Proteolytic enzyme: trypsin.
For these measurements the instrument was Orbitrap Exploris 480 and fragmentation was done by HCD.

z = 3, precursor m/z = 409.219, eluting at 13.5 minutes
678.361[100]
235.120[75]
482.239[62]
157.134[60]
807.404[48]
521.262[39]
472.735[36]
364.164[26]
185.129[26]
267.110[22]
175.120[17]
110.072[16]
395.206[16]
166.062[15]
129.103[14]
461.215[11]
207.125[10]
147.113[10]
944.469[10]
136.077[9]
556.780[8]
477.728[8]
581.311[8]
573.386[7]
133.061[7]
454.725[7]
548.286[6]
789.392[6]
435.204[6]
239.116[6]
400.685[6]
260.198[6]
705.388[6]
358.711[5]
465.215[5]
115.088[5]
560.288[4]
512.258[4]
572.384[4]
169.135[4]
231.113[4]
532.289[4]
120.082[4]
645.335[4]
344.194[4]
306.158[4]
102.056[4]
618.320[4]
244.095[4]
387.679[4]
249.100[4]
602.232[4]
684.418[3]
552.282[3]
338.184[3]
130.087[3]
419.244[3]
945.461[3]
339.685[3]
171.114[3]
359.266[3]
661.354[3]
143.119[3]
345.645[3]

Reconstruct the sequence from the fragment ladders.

With a charge of 3+, the precursor at m/z 409.219 amounts to 1224.635 Da as a neutral molecule.

The y ions, taken from the C-terminus, build up from water plus a proton (19.018):
y1 175.120: +156.102 = R
y2 338.184: +163.064 = Y
y3 395.206: +57.022 = G
y4 482.239: +87.033 = S
y5 581.311: +99.072 = V
y6 678.361: +97.050 = P
y7 807.404: +129.043 = E
y8 944.469: +137.065 = H
The last y ion falls 281.17 short of MH+, which corresponds to a stretch of undetermined residues

b-ion series, N-terminus onward, starting at 1.007 (a proton):
b2 185.129: +184.122 = a gap that fits A + L/I (order open)
b4 419.244: +234.115 = a gap that fits A + Y, or F + S, or H + P (order open)
b5 548.286: +129.042 = E
b6 645.335: +97.049 = P

Given the precursor mass, the b ion at 185.129 and the y ion at 944.469 break bonds that are 97.05 apart: P

Combined: [184.122 Da]PHEPVSGYR. These steps give only the mass of each gap.

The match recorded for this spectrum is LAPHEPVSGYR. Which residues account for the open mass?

184.122 = LA (calculated 184.121)
Peptide mass: 1224.625 Da (calculated).

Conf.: 99%
Peak labels: imm(E) = 102.056 | imm(H) = 110.072 | imm(Y) = 136.077 | a2 = 157.134 | y1 = 175.120 | b2 = 185.129 | int(PH-CO) = 207.125 | int(PH) = 235.120 | int(HE-CO) = 239.116 | int(HE-H2O) = 249.100 | int(HE) = 267.110 | int(APH) = 306.158 | y2 = 338.184 | y6++ = 339.685 | int(PHE) = 364.164 | y3 = 395.206 | b4 = 419.244 | int(APHE) = 435.204 | int(PHEP) = 461.215 | y4-NH3 = 465.215 | y8++ = 472.735 | y4 = 482.239 | y9-H2O++ = 512.258 | y9++ = 521.262 | b5 = 548.286 | y10++ = 556.780 | int(PHEPV) = 560.288 | y5 = 581.311 | b6 = 645.335 | y6 = 678.361 | y7-H2O = 789.392 | y7 = 807.404 | y8 = 944.469